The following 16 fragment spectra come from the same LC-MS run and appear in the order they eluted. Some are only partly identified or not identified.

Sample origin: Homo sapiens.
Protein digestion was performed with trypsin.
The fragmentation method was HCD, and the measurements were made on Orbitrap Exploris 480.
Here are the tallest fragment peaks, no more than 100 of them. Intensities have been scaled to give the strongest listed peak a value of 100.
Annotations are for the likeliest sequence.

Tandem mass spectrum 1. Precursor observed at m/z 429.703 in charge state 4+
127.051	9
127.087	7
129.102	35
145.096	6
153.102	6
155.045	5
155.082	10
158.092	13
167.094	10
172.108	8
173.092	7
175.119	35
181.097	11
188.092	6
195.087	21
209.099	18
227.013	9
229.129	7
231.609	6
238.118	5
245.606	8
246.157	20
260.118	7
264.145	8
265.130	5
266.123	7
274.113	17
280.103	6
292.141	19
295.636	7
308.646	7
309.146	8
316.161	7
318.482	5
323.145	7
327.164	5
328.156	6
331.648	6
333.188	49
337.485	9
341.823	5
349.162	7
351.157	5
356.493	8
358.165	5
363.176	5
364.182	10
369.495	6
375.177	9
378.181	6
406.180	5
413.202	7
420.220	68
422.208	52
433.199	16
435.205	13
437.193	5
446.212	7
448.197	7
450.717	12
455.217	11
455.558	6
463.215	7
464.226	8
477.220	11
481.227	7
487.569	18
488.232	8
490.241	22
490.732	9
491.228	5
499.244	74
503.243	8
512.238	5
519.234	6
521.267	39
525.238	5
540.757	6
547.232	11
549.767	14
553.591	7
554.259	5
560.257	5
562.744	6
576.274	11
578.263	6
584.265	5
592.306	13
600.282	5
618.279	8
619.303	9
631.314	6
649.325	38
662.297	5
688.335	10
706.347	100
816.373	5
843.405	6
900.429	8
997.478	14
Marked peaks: 175.119 y1 +R, 246.157 y2 +A, 333.188 y3 +S, 420.220 y4 +S, 521.267 y5 +T, 592.306 y6 +A, 649.325 y7 +G, 706.347 y8 +G, 843.405 y9 +H, 422.208 y9(2+), 900.429 y10 +G, 450.717 y10(2+), 997.478 y11 +P, 499.244 y11(2+), 549.767 y12(2+) +T, 455.217 y15(3+) +GHA, 487.569 y16(3+) +P, 553.591 y18(3+) +DT(-18.01), 547.232 b6, 274.113 b6(2+), 437.193 b10(2+), 337.485 b11(3+) +H, 356.493 b12(3+) +G, 562.744 b13(2+) +G, 158.092 y1-NH3, 229.129 y2-NH3, 316.161 y3-NH3, 631.314 y7-H2O, 688.335 y8-H2O, 413.202 y9-H2O(2+), 490.241 y11-H2O(2+), 490.732 y11-NH3(2+), 540.757 y12-H2O(2+), 576.274 y13-H2O(2+), 155.045 b2-H2O, 351.157 b8-H2O(2+), 519.234 a6, 127.087 internal PG-CO, 145.096 internal AT-CO, 153.102 internal T(-18.01)P-CO, 155.082 internal PG, 167.094 internal GH-CO, 173.092 internal AT, 181.097 internal T(-18.01)P, 195.087 internal GH, 238.118 internal T(-18.01)PG, 266.123 internal GHA, 292.141 internal PGH, 323.145 internal HGGA, 327.164 internal ATPG, 349.162 internal PGHG, 363.176 internal PGHA, 375.177 internal T(-18.01)PGH, 406.180 internal PGHGG, 464.226 internal PGHAT, 477.220 internal PGHGGA
Rank 1: GDT(-18.01)PGHATPGHGGATSSAR
Certainty: 40%
Alternatives: GD(-18.01)TPGHATPGHGGATSSAR, 40%; GDTPGHAT(-18.01)PGHGGATSSAR, 5%
The peaks do not settle the modification site.

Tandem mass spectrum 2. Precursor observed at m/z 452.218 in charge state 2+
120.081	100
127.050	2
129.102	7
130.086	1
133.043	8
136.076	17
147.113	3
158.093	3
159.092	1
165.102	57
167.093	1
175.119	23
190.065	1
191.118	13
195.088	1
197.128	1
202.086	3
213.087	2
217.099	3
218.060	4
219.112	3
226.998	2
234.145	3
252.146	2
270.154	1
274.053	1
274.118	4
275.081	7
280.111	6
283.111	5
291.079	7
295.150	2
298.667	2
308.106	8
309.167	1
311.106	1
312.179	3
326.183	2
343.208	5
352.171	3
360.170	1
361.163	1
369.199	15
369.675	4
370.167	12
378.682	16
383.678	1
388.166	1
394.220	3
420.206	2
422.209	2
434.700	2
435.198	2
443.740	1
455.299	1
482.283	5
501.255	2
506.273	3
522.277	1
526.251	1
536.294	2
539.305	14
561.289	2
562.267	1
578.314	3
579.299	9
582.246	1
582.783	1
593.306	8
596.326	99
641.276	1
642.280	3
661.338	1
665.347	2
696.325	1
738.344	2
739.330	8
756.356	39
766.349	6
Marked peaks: 175.119 y1 +R, 312.179 y2 +H, 369.199 y3 +G, 482.283 y4 +L, 539.305 y5 +G, 270.154 y5(2+), 596.326 y6 +G, 298.667 y6(2+), 756.356 y7 +C(+57.02), 378.682 y7(2+), 308.106 b2 +FC(+57.02), 158.093 y1-NH3, 295.150 y2-NH3, 352.171 y3-NH3, 522.277 y5-NH3, 579.299 y6-NH3, 739.330 y7-NH3, 370.167 y7-NH3(2+), 280.111 a2, 167.093 internal GH-CO, 190.065 internal C(+57.02)G-CO, 195.088 internal GH, 218.060 internal C(+57.02)G, 275.081 internal C(+57.02)GG, 388.166 internal C(+57.02)GGL, 120.081 imm F, 133.043 imm C(cam)
Rank 1: FC(+57.02)GGLGHR
Certainty: 99%
Calculated monoisotopic mass: 902.4181 Da; Explained intensity: 65%; Termini: one end was not made by the enzyme

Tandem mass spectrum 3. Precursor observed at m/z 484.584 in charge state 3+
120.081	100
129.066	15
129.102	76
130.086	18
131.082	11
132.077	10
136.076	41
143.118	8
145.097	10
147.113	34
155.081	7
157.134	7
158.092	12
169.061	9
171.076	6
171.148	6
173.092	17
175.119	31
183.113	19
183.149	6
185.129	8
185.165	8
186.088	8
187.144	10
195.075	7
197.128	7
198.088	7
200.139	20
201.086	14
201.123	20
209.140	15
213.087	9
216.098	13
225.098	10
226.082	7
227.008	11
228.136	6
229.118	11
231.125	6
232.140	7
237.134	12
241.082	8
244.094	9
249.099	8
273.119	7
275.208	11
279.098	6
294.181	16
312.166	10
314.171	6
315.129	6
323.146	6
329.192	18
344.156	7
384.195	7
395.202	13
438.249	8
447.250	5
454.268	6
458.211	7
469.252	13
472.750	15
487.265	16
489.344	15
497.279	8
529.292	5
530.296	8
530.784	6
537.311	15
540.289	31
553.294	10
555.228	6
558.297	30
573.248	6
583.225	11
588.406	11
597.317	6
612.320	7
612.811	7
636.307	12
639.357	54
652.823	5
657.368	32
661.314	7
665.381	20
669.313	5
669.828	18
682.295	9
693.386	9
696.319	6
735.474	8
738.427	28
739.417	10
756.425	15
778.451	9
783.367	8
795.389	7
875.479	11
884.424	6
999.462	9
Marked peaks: nothing assigned
Rank 1: no peptide assigned

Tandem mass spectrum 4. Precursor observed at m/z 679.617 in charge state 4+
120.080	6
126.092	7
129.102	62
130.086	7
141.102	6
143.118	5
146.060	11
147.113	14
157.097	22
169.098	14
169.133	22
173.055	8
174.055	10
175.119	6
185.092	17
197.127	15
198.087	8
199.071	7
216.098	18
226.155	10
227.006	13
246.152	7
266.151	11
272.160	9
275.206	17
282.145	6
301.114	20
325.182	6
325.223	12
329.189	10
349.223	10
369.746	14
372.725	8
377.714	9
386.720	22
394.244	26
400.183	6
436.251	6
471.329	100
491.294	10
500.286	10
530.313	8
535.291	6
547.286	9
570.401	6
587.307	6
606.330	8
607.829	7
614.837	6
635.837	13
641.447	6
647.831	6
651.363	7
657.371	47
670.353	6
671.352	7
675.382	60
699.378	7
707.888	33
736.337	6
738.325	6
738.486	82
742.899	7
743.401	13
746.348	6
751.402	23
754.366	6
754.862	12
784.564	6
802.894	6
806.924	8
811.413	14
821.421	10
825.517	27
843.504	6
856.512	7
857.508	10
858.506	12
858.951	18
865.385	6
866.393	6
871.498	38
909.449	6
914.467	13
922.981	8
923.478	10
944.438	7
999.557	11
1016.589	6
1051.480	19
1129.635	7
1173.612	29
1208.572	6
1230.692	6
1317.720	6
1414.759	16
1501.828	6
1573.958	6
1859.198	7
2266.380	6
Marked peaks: 147.113 y1 +K, 275.206 y2 +K, 471.329 y4 +PV, 570.401 y5 +V, 738.486 y7 +PA, 369.746 y7(2+), 825.517 y8 +S, 1129.635 y10 +NW(+3.99), 1230.692 y11 +T, 1317.720 y12 +S, 1414.759 y13 +P, 707.888 y13(2+), 751.402 y14(2+) +S, 858.951 y16(2+) +SQ, 922.981 y17(2+) +Q, 226.155 b2 +KP, 394.244 b4 +PA, 491.294 b5 +P, 246.152 b5(2+), 675.382 b7 +PS, 386.720 b8(2+) +P, 871.498 b9 +V, 436.251 b9(2+), 999.557 b10 +Q, 500.286 b10(2+), 607.829 b12(2+) +SQ, 743.401 b15(2+) +SPS, 129.102 y1-H2O, 130.086 y1-NH3, 699.378 y13-NH3(2+), 742.899 y14-NH3(2+), 806.924 y15-NH3(2+), 914.467 y17-NH3(2+), 657.371 b7-H2O, 329.189 b7-H2O(2+), 377.714 b8-H2O(2+), 535.291 b11-NH3(2+), 843.504 a9, 141.102 internal PA-CO, 157.097 internal PS-CO, 169.098 internal PA, 169.133 internal PV-CO, 185.092 internal PS, 197.127 internal PV, 198.087 internal QS-H2O, 216.098 internal QS, 266.151 internal PPA, 282.145 internal PPS, 325.223 internal PVK, 400.183 internal SQSP, 547.286 internal PPAPPS, 923.478 y17(2+) iso1
Rank 1: KPPAPPSPVQSQSPSTNW(+3.99)SPAVPVKK
Certainty: 85%
Calculated monoisotopic mass: 2714.4392 Da; Explained intensity: 70%

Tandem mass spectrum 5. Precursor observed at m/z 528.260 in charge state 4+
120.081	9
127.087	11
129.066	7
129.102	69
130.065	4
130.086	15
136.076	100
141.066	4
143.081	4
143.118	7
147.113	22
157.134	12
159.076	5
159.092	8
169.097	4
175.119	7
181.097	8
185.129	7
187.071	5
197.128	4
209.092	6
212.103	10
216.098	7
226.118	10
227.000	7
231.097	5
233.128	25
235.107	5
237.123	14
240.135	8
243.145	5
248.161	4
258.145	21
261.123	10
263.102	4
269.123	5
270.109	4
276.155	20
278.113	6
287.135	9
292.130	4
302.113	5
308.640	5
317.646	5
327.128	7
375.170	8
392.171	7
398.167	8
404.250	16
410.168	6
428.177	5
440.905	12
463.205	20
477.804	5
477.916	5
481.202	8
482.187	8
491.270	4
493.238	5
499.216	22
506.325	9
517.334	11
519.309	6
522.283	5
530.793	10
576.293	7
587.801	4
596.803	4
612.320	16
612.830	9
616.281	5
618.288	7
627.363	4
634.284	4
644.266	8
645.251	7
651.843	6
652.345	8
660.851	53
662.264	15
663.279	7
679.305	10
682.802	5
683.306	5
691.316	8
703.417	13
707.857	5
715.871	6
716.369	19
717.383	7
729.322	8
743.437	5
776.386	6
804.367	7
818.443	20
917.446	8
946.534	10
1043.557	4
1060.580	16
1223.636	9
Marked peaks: 147.113 y1 +K, 276.155 y2 +E, 404.250 y3 +K, 517.334 y4 +I, 703.417 y5 +W, 818.443 y6 +D, 946.534 y7 +K, 1060.580 y8 +N, 530.793 y8(2+), 1223.636 y9 +Y, 612.320 y9(2+), 660.851 y10(2+) +P, 440.905 y10(3+), 187.071 b2 +AD, 270.109 b3 +T(-18.01), 398.167 b4 +Q, 499.216 b5 +T, 129.102 y1-H2O, 130.086 y1-NH3, 258.145 y2-H2O, 1043.557 y8-NH3, 522.283 y8-NH3(2+), 651.843 y10-H2O(2+), 715.871 y11-H2O(2+), 716.369 y11-NH3(2+), 481.202 b5-H2O, 482.187 b5-NH3, 644.266 b6-H2O, 645.251 b6-NH3, 159.076 a2, 212.103 internal T(-18.01)Q, 226.118 internal QP, 233.128 internal PY-CO, 243.145 internal NK, 261.123 internal PY, 278.113 internal YN, 292.130 internal YQ, 302.113 internal DW, 327.128 internal DT(-18.01)Q, 428.177 internal DT(-18.01)QT, 618.288 internal PYNKD, 804.367 internal PYNKDW, 136.076 imm Y, 159.092 imm W, 652.345 y10-H2O(2+) iso1
Rank 1: ADT(-18.01)QTYQPYNKDWIKEK
Certainty: 45%
Alternatives: ADTQT(-18.01)YQPYNKDWIKEK, 40%
The peaks do not settle the modification site.

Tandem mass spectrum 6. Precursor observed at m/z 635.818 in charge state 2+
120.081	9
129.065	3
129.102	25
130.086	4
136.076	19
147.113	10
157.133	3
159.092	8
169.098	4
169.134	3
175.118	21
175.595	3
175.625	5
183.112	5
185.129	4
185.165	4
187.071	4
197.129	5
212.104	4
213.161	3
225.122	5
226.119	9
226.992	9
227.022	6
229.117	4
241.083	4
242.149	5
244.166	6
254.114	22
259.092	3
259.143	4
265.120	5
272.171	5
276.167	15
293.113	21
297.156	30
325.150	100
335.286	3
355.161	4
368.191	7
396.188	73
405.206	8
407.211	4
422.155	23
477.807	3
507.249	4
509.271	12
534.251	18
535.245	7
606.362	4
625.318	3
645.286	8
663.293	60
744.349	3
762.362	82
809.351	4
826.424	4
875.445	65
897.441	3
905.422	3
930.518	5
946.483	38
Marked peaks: 175.118 y1 +R, 276.167 y2 +T, 405.206 y3 +E, 534.251 y4 +E, 663.293 y5 +E, 762.362 y6 +V, 875.445 y7 +L, 946.483 y8 +A, 254.114 b3 +(-18.01)-EAA, 325.150 b4 +A, 396.188 b5 +A, 509.271 b6 +L, 645.286 y5-H2O, 744.349 y6-H2O, 226.119 a3, 297.156 a4, 368.191 a5, 157.133 internal AL-CO, 185.129 internal AL, 185.165 internal LV-CO, 213.161 internal LV, 229.117 internal VE, 241.083 internal EE-H2O, 259.092 internal EE
Rank 1: (-18.01)-EAAAALVEEETR
Certainty: 75%

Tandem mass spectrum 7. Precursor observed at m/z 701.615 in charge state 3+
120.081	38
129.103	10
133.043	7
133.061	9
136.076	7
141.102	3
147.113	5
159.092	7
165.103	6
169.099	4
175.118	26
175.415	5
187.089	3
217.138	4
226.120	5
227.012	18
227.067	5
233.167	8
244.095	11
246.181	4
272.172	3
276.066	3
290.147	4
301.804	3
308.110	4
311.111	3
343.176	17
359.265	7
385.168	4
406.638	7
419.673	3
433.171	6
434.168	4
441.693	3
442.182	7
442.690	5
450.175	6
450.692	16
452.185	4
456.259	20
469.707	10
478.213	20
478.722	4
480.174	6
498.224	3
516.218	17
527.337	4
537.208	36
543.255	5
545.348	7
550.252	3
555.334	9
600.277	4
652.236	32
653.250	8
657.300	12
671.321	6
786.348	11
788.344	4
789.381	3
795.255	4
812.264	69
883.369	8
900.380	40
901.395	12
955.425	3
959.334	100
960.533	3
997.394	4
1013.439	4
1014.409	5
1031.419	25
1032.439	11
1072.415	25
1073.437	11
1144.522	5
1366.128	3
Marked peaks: 175.118 y1 +R, 290.147 y2 +D, 450.175 y3 +C(+57.02), 537.208 y4 +S, 652.236 y5 +D, 812.264 y6 +C(+57.02), 406.638 y6(2+), 959.334 y7 +F, 480.174 y7(2+), 1072.415 y8 +L, 244.095 b2 +DQ, 600.277 b5 +GK(+57.02)N, 671.321 b6 +A, 786.348 b7 +D, 900.380 b8 +N, 450.692 b8(2+), 1031.419 b9 +M, 516.218 b9(2+), 1144.522 b10 +L, 795.255 y6-NH3, 227.067 b2-NH3, 883.369 b8-NH3, 441.693 b8-H2O(2+), 442.182 b8-NH3(2+), 1014.409 b9-NH3, 276.066 internal C(+57.02)D, 120.081 imm F, 133.043 imm C(cam)
Rank 1: DQGK(+57.02)NADNMLFC(+57.02)DSC(+57.02)DR
Certainty: 65%

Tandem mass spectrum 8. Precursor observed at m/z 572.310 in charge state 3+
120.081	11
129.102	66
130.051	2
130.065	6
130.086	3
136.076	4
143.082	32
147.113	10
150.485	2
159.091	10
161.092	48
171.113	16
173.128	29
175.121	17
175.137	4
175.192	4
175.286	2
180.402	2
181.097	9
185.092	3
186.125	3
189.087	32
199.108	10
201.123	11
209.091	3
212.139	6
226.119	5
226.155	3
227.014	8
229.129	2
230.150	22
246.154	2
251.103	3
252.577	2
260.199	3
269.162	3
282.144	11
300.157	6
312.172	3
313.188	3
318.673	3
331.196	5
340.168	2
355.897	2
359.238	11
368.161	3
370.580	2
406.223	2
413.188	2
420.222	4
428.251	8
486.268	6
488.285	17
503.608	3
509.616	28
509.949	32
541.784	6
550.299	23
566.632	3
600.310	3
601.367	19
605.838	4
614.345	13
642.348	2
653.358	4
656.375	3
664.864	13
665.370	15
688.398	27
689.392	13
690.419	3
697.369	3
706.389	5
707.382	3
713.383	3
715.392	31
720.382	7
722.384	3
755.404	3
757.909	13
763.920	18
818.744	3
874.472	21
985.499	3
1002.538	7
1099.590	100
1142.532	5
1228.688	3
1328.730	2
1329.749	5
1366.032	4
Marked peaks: 175.121 y1 +R, 246.154 y2 +A, 359.238 y3 +L, 488.285 y4 +E, 601.367 y5 +L, 688.398 y6 +S, 874.472 y7 +W, 1002.538 y8 +Q, 1099.590 y9 +P, 550.299 y9(2+), 614.345 y10(2+) +K, 1328.730 y11 +T, 664.864 y11(2+), 715.392 y12(2+) +T, 763.920 y13(2+) +P, 509.616 y13(3+), 189.087 b2 +ST, 713.383 b7, 229.129 y2-NH3, 541.784 y9-NH3(2+), 605.838 y10-NH3(2+), 706.389 y12-H2O(2+), 755.404 y13-NH3(2+), 300.157 b6-NH3(2+), 161.092 a2, 566.632 precursor-NH3(3+), 171.113 internal TP-CO, 173.128 internal SL-CO, 181.097 internal TP-H2O, 199.108 internal TP, 201.123 internal SL, 212.139 internal TK-H2O, 226.119 internal PQ, 226.155 internal KP, 230.150 internal TK, 313.188 internal TTK-H2O, 331.196 internal TTK, 428.251 internal PTTK, 653.358 internal PTTKPQ, 159.091 imm W, 509.949 y13(3+) iso1, 665.370 y11(2+) iso1
Rank 1: STPTTKPQWSLELAR
Certainty: 99%
Calculated monoisotopic mass: 1713.9050 Da; Explained intensity: 69%; Termini: one end was not made by the enzyme

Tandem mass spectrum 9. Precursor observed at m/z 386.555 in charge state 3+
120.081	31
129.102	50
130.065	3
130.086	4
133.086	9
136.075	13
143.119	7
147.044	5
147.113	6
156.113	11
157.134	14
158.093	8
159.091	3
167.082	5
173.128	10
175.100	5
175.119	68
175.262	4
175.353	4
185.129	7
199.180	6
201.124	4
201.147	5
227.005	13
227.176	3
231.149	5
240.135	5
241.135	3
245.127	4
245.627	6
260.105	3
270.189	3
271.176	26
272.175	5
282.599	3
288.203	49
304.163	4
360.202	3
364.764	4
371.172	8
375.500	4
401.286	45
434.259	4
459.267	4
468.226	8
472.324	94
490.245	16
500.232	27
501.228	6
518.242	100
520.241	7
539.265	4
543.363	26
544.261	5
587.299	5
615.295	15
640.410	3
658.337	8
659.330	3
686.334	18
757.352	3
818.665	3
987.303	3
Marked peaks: 175.119 y1 +R, 288.203 y2 +L, 401.286 y3 +I, 201.147 y3(2+), 472.324 y4 +A, 543.363 y5 +A, 640.410 y6 +P, 371.172 b3 +(-18.01)-EMK, 518.242 b4 +F, 615.295 b5 +P, 686.334 b6 +A, 158.093 y1-NH3, 271.176 y2-NH3, 500.232 b4-H2O, 490.245 a4, 587.299 a5, 658.337 a6, 157.134 internal AI-CO, 185.129 internal AI, 199.180 internal IL-CO, 227.176 internal IL, 240.135 internal PAA, 245.127 internal FP, 120.081 imm F
Rank 1: (-18.01)-EMKFPAAILR
Certainty: 70%

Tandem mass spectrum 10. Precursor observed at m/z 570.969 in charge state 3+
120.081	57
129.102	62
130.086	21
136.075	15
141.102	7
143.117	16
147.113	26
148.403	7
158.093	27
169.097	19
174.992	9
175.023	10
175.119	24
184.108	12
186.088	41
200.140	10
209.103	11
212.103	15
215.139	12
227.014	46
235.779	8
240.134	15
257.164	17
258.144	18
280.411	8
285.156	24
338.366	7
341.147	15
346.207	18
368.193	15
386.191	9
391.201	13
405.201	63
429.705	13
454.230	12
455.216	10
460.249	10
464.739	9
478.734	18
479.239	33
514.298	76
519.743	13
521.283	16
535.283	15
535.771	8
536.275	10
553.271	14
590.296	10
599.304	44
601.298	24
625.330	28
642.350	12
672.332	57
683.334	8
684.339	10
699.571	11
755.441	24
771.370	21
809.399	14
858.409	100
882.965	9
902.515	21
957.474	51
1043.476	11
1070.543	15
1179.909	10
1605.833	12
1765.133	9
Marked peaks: nothing assigned
Rank 1: unidentified

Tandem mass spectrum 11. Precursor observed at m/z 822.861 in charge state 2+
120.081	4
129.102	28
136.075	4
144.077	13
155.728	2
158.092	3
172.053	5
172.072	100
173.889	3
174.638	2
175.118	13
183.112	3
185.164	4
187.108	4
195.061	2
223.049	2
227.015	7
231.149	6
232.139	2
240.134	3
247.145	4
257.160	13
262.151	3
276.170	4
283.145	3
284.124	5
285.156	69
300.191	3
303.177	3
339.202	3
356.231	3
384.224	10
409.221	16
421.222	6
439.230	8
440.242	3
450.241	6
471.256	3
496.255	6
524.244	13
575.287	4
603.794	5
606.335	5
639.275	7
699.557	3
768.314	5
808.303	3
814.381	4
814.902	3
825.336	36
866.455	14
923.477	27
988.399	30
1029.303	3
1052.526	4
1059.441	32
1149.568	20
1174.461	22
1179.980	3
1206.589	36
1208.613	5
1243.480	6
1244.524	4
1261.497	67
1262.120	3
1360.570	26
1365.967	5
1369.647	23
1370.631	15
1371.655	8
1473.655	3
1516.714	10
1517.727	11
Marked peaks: 175.118 y1 +R, 262.151 y2 +S, 409.221 y3 +F, 524.244 y4 +D, 639.275 y5 +D, 768.314 y6 +E, 825.336 y7 +G, 988.399 y8 +Y, 1059.441 y9 +A, 1174.461 y10 +D, 1261.497 y11 +S, 1360.570 y12 +V, 1473.655 y13 +L, 172.072 b2 +(+57.02)-GG, 285.156 b3 +L, 384.224 b4 +V, 471.256 b5 +S, 158.092 y1-NH3, 808.303 y7-NH3, 1243.480 y11-H2O, 144.077 a2, 257.160 a3, 356.231 a4, 187.108 internal VS, 300.191 internal LVS, 120.081 imm F, 136.075 imm Y
Rank 1: (+57.02)-GGLVSDAYGEDDFSR
Certainty: 75%

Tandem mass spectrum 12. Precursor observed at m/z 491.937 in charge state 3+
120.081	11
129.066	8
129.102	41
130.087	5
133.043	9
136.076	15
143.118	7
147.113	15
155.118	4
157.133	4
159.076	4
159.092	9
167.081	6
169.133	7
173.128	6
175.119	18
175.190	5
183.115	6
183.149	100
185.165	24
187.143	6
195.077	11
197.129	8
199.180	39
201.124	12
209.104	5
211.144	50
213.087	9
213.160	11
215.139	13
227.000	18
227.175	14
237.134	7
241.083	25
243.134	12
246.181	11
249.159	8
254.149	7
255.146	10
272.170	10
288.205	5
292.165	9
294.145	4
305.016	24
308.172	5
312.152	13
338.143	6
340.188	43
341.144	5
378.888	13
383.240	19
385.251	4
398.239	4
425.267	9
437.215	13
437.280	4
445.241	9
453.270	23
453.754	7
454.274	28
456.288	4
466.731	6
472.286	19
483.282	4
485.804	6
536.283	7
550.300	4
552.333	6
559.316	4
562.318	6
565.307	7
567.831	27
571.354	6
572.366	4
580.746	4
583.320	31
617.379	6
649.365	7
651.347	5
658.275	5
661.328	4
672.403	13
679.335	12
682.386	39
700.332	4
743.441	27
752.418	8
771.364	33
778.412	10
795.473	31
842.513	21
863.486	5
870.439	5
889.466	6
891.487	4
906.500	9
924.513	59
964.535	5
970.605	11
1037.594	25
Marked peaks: 147.113 y1 +K, 246.181 y2 +V, 383.240 y3 +H, 454.274 y4 +A, 583.320 y5 +E, 292.165 y5(2+), 682.386 y6 +V, 795.473 y7 +L, 398.239 y7(2+), 924.513 y8 +E, 1037.594 y9 +L, 567.831 y10(2+) +P, 378.888 y10(3+), 241.083 b2 +EE(-18.01), 679.335 b6, 891.487 b8 +LV, 129.102 y1-H2O, 130.087 y1-NH3, 565.307 y5-H2O, 906.500 y8-H2O, 453.754 y8-H2O(2+), 559.316 y10-NH3(2+), 661.328 b6-H2O, 213.087 a2, 312.152 a3, 863.486 a8, 308.172 internal AHV, 338.143 internal EAH, 340.188 internal PLE, 437.215 internal VEAH, 453.270 internal PLEL
Rank 1: EE(-18.01)VPLELVEAHVK
Certainty: 45%
Alternatives: E(-18.01)EVPLELVEAHVK, 45%
The peaks do not settle the modification site.

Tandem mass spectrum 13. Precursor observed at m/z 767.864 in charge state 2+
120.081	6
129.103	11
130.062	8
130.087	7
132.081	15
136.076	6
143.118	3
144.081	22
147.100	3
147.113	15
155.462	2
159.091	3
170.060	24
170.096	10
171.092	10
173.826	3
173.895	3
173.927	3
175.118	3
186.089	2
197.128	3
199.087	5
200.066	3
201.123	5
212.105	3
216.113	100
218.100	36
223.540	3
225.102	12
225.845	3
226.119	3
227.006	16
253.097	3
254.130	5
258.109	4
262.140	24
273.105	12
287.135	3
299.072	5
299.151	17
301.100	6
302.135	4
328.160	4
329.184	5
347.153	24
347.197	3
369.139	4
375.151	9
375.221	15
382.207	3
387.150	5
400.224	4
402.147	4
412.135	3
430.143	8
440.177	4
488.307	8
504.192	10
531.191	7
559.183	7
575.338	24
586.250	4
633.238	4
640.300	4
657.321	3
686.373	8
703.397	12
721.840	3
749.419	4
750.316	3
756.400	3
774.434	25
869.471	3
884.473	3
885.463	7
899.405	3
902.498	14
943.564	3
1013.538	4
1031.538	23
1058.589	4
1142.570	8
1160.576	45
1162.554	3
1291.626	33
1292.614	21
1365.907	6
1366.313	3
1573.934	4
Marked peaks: 147.113 y1 +K, 262.140 y2 +D, 375.221 y3 +I, 488.307 y4 +L, 575.338 y5 +S, 703.397 y6 +Q, 774.434 y7 +A, 902.498 y8 +Q, 1031.538 y9 +E, 1160.576 y10 +E, 1291.626 y11 +M, 375.151 b2 +(+57.02)-WM, 504.192 b3 +E, 633.238 b4 +E, 129.103 y1-H2O, 130.087 y1-NH3, 686.373 y6-NH3, 884.473 y8-H2O, 885.463 y8-NH3, 1013.538 y9-H2O, 1142.570 y10-H2O, 216.113 a1, 347.153 a2, 201.123 internal SL, 258.109 internal EQ, 287.135 internal AQS, 328.160 internal QAQ, 329.184 internal QSL, 369.139 internal EEQ-H2O, 387.150 internal EEQ, 159.091 imm W
Rank 1: (+57.02)-WMEEQAQSLIDK
Certainty: 90%
Calculated monoisotopic mass: 1533.7133 Da; Explained intensity: 55%

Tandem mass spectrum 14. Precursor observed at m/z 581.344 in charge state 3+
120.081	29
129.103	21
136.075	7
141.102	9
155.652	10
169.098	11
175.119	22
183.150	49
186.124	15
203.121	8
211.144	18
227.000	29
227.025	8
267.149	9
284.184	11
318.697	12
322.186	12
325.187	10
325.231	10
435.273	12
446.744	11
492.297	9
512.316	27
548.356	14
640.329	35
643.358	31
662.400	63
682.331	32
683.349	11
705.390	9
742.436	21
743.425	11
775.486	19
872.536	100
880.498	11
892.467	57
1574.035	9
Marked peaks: 175.119 y1 +R, 322.186 y2 +F, 435.273 y3 +I, 548.356 y4 +L, 662.400 y5 +N, 775.486 y6 +I, 872.536 y7 +P, 512.316 b4, 643.358 b5 +M, 742.436 b6 +V, 267.149 b2-H2O, 129.103 a1, 183.150 internal PI-CO, 211.144 internal PI, 325.187 internal VQP, 120.081 imm F
Rank 1: (+57.02)-VQKVMVQPINLIFR
Certainty: 65%
Alternatives: VQK(+57.02)VMVQPINLIFR, 10%
The peaks do not settle the modification site.

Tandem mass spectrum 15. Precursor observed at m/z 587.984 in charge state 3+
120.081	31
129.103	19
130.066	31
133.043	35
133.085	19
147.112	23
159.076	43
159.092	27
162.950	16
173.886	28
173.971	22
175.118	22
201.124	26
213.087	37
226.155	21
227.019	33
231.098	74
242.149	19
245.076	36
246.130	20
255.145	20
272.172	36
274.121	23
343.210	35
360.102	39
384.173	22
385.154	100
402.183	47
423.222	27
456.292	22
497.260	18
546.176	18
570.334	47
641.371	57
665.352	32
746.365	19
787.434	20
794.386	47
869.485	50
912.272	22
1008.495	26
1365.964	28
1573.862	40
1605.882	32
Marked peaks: 175.118 y1 +R, 272.172 y2 +P, 343.210 y3 +A, 456.292 y4 +L, 570.334 y5 +N, 641.371 y6 +A, 869.485 y8 +DL, 423.222 b4, 665.352 b6 +IE, 794.386 b7 +E, 1008.495 b9 +VD, 255.145 y2-NH3
Rank 1: PEPVIEEVDLANLAPR
Certainty: 99%
Calculated monoisotopic mass: 1760.9309 Da; Explained intensity: 30%

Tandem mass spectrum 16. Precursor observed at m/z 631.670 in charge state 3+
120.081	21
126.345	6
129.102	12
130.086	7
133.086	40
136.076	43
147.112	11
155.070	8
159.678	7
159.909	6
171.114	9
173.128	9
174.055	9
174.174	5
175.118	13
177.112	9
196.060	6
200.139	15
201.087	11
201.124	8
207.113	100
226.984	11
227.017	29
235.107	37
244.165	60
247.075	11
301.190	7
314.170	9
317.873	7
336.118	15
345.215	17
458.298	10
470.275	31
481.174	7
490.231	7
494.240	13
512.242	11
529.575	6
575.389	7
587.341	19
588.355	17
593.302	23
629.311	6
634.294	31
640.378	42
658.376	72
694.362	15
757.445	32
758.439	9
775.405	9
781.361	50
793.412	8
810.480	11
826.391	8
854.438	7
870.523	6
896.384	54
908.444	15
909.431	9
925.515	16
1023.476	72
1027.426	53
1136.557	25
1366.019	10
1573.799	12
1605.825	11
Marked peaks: 147.112 y1 +K, 244.165 y2 +P, 345.215 y3 +T, 458.298 y4 +I, 587.341 y5 +E, 658.376 y6 +A, 757.445 y7 +V, 870.523 y8 +L, 171.114 b2 +GL, 494.240 b4 +EH(+57.02), 593.302 b5 +V, 694.362 b6 +T, 793.412 b7 +V, 908.444 b8 +D, 1023.476 b9 +D, 512.242 b9(2+), 1136.557 b10 +L, 129.102 y1-H2O, 130.086 y1-NH3, 640.378 y6-H2O, 775.405 b7-H2O, 314.170 internal AEI
Rank 1: GLEH(+57.02)VTVDDLVAEITPK
Certainty: 50%
Alternatives: GLE(+57.02)HVTVDDLVAEITPK, 15%; (+57.02)-GLEHVTVDDLVAEITPK, 5%
The peaks do not settle the modification site.